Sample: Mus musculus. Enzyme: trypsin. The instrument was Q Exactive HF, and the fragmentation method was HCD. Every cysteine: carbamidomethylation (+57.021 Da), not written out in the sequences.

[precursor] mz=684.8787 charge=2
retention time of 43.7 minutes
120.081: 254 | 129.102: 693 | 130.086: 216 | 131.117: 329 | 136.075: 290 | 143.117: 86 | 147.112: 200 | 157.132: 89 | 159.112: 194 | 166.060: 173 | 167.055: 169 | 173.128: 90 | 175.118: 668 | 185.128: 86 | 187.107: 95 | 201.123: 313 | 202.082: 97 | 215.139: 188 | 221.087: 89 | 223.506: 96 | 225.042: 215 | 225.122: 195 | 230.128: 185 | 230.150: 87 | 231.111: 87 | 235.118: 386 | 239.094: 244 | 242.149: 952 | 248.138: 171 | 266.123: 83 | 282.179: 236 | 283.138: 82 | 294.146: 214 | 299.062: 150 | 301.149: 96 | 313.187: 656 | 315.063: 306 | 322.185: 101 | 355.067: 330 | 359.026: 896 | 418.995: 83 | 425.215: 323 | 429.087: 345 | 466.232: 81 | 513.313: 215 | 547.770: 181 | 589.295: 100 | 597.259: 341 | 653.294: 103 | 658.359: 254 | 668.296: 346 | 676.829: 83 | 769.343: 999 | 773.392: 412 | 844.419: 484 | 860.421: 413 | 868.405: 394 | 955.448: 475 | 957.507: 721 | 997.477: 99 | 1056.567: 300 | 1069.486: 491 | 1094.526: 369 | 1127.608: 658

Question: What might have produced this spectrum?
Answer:
  LQAVLADNQQLR [0.99]

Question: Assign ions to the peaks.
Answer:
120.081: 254 [none] | 129.102: 693 [none] | 130.086: 216 [none] | 131.117: 329 [none] | 136.075: 290 [none] | 143.117: 86 [none] | 147.112: 200 [none] | 157.132: 89 [none] | 159.112: 194 [none] | 166.060: 173 [none] | 167.055: 169 [none] | 173.128: 90 [none] | 175.118: 668 [y1] | 185.128: 86 [none] | 187.107: 95 [none] | 201.123: 313 [none] | 202.082: 97 [none] | 215.139: 188 [none] | 221.087: 89 [none] | 223.506: 96 [none] | 225.042: 215 [none] | 225.122: 195 [b2-NH3] | 230.128: 185 [none] | 230.150: 87 [none] | 231.111: 87 [none] | 235.118: 386 [none] | 239.094: 244 [none] | 242.149: 952 [b2] | 248.138: 171 [none] | 266.123: 83 [none] | 282.179: 236 [none] | 283.138: 82 [none] | 294.146: 214 [none] | 299.062: 150 [none] | 301.149: 96 [none] | 313.187: 656 [b3] | 315.063: 306 [none] | 322.185: 101 [none] | 355.067: 330 [none] | 359.026: 896 [none] | 418.995: 83 [none] | 425.215: 323 [none] | 429.087: 345 [none] | 466.232: 81 [none] | 513.313: 215 [none] | 547.770: 181 [none] | 589.295: 100 [none] | 597.259: 341 [none] | 653.294: 103 [none] | 658.359: 254 [y5] | 668.296: 346 [none] | 676.829: 83 [none] | 769.343: 999 [none] | 773.392: 412 [y6] | 844.419: 484 [y7] | 860.421: 413 [none] | 868.405: 394 [none] | 955.448: 475 [none] | 957.507: 721 [y8] | 997.477: 99 [none] | 1056.567: 300 [y9] | 1069.486: 491 [none] | 1094.526: 369 [none] | 1127.608: 658 [y10]

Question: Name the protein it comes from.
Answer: Cyclic AMP-dependent transcription factor ATF-6 beta (Atf6b, O35451), residues 354 to 365.